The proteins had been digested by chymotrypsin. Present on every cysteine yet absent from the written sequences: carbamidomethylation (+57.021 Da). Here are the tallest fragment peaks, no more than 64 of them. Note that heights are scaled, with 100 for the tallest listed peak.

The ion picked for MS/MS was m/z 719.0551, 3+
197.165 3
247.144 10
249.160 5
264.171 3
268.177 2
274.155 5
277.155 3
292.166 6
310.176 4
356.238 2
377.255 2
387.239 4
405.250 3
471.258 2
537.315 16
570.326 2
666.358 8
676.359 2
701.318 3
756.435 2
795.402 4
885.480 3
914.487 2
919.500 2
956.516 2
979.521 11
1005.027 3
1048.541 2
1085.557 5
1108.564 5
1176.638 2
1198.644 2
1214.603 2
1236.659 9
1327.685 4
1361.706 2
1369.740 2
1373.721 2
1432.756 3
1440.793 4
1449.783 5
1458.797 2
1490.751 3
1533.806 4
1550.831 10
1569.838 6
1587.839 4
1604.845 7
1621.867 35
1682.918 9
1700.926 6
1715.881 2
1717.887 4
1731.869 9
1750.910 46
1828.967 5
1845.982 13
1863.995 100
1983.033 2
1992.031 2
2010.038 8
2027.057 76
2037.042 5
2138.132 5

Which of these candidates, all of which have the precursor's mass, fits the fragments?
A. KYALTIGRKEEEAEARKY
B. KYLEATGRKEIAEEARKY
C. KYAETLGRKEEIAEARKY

Answer: B

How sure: 0.99
Assigned peaks:
| m/z | ion |
|---|---|
| 249.160 | int. YL-CO |
| 264.171 | a2 |
| 274.155 | b2-H2O |
| 277.155 | int. YL |
| 292.166 | b2 |
| 310.176 | y2 |
| 377.255 | a3 |
| 387.239 | b3-H2O |
| 405.250 | b3 |
| 537.315 | y4 |
| 666.358 | y5 |
| 676.359 | y17+++ |
| 795.402 | y6 |
| 914.487 | b16-H2O++ |
| 919.500 | b8 |
| 979.521 | y8 |
| 1005.027 | y17-H2O++ |
| 1108.564 | y9 |
| 1176.638 | b10 |
| 1236.659 | y10 |
| 1432.756 | y12-NH3 |
| 1449.783 | y12 |
| 1533.806 | y13-NH3 |
| 1550.831 | y13 |
| 1604.845 | y14-NH3 |
| 1621.867 | y14 |
| 1750.910 | y15 |
| 1828.967 | b16-NH3 |
| 1845.982 | b16 |
| 1863.995 | y16 |
| 2010.038 | y17-NH3 |
| 2027.057 | y17 |